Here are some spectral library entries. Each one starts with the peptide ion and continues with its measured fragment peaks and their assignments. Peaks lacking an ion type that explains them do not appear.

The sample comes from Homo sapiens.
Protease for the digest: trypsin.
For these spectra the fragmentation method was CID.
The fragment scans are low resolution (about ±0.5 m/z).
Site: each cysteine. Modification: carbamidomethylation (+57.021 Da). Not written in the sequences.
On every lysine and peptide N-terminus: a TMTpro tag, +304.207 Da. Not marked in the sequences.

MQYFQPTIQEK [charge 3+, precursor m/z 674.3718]
	451.29	70 <y1>
	510.27	88 <y6 2+>
	580.34	41 <y2>
	648.27	100 <y8 2+ or b8-H2O 2+>
	708.39	80 <y3>
	709.42	29 <y3 isotope>
	727.41	18 <b3>
	785.80	27 <b10 2+>
	1002.47	98 <b5>
	1003.46	36 <b5 isotope>
	1019.55	22 <y6>
	1313.59	16 <b8>
Estimated confidence: 0.99